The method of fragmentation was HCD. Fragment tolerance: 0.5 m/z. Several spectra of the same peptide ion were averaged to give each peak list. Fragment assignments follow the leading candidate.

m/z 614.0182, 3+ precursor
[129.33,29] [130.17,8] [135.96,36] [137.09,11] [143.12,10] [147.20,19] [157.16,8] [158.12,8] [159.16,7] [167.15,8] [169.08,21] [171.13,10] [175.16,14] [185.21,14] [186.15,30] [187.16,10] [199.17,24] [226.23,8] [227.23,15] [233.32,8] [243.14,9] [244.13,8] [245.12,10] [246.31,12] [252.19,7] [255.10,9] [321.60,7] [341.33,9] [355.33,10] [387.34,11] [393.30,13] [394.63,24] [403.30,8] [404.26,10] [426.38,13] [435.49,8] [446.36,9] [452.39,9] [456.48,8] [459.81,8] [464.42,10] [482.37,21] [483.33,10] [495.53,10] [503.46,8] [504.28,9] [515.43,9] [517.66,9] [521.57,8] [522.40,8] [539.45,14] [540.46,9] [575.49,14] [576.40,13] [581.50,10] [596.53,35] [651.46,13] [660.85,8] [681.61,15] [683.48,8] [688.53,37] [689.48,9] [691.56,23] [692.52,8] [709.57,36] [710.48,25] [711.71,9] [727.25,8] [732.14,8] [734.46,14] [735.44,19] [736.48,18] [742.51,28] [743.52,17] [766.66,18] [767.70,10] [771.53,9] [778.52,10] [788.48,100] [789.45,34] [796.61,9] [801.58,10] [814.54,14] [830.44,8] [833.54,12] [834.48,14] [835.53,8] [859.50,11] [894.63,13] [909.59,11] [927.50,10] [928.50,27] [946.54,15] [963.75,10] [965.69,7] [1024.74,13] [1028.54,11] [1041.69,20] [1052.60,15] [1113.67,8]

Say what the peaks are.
{"y1 +R": 175.16, "y3^2 +AS": 167.15, "y4 +A": 404.26, "y5 +V": 503.46, "y5^2": 252.19, "y8 +PST": 788.48, "y9 +A": 859.50, "y10 +S": 946.54, "y14^2": 651.46, "b4": 426.38, "b5 +I": 539.45, "b6 +G": 596.53, "b7 +L": 709.57, "b7^2": 355.33, "b8 +G": 766.66, "b9 +Q": 894.63, "b11 +SA": 1052.60, "b12^2 +P": 575.49, "b5-18": 521.57, "b5-17": 522.40, "y1-18 or b3^2": 157.16, "y7 or b7-18": 691.56, "b18^2 or y18-18^2": 833.54, "b8 iso1": 767.70, "y8 iso1": 789.45}

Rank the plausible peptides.
1. RVGLIGLGQSAPSTVAASR: 99%

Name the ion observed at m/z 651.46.
The ion at m/z 651.46 is y14^2, corresponding to the last 14 residues (GLGQSAPSTVAASR), charge 2+.

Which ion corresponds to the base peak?
m/z 788.48 is assigned as y8, that is, the last 8 residues (PSTVAASR), charge 1+.